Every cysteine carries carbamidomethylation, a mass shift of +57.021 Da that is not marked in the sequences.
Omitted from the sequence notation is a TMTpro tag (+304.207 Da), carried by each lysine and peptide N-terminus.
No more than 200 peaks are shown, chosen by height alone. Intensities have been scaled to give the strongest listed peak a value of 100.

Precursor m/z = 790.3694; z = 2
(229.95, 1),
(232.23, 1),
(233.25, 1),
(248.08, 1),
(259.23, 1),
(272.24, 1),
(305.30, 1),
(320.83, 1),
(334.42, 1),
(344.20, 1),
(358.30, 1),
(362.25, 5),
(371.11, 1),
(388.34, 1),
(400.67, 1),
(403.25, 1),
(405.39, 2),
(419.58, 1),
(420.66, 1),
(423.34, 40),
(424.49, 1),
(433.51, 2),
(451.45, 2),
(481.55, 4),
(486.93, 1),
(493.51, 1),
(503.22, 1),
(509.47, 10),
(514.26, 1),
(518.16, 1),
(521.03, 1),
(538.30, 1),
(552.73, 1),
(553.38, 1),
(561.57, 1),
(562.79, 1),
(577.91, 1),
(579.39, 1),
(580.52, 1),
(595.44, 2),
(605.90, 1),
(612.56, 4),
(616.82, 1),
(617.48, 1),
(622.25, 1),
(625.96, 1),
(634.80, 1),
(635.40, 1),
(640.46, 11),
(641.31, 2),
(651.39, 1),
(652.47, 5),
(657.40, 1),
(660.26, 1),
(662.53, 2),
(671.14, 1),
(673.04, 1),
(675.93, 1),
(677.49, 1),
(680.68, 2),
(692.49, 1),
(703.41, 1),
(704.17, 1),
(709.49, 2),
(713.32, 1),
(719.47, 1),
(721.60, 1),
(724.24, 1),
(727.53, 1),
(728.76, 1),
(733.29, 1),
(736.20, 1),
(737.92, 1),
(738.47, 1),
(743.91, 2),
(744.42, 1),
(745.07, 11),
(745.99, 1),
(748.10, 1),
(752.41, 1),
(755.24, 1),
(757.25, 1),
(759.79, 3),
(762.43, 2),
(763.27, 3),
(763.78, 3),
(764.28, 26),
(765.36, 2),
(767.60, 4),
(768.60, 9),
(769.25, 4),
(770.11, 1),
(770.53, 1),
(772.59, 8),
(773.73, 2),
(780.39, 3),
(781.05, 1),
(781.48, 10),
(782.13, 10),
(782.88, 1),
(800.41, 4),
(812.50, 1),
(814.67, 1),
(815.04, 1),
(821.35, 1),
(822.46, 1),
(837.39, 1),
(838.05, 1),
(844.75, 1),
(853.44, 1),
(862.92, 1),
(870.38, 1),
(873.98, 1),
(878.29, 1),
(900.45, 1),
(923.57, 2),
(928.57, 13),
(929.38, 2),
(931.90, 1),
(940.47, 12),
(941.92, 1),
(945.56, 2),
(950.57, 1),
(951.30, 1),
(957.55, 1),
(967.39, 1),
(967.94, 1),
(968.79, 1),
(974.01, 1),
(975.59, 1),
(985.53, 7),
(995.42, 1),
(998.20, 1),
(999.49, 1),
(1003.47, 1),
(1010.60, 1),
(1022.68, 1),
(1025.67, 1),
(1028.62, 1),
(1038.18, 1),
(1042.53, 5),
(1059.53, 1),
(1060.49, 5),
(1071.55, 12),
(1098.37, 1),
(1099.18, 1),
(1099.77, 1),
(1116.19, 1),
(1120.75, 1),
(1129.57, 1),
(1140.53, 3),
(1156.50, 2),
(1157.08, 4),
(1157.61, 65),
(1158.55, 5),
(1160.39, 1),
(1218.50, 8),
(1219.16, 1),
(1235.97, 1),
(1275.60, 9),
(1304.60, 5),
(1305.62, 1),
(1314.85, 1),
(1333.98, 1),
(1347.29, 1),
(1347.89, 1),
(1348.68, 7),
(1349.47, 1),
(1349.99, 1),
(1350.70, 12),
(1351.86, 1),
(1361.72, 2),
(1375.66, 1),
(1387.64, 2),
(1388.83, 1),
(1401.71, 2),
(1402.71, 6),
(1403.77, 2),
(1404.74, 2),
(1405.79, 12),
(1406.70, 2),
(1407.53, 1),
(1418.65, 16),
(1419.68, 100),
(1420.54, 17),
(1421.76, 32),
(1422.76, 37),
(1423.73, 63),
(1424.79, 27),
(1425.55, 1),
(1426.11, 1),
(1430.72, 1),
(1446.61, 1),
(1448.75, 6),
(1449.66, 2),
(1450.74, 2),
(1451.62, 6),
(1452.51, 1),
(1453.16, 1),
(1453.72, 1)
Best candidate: GFMCQGGDFTR [confident]
Modified residues: only the fixed ones
Calculated mass: 1578.7244 Da
Error: -0.1 ppm
Intensity explained: 31%
Cleavages seen: 10 of 10
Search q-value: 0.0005
Protein's organism: Mus musculus
Cleavage: one end was not made by the enzyme
Order not shown by the fragments: none
Ions assigned: b1 (362.25), y3 (423.34), y3 13C (424.49), a2 (481.55), b2 (509.47), y5 (595.44), a3 (612.56), b3 (640.46), b3 13C (641.31), y6 (652.47), a4 (772.59), y7 (780.39), precursor-H2O(2+) (781.48), b4 (800.41), b5 (928.57), b5 13C (929.38), y8 (940.47), b6 (985.53), b7 (1042.53), y9 (1071.55), b8-NH3 (1140.53), b8 (1157.61), b8 13C (1158.55), y10 (1218.50), b9 (1304.60), b9 13C (1305.62), b10 (1405.79), b10 13C (1406.70)

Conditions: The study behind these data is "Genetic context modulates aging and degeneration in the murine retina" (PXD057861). Taxonomy: Mus musculus. Digestion was done with trypsin. MS2 spectra: CID, acquired on Orbitrap Eclipse. The fragment scans are low resolution (about ±0.5 m/z).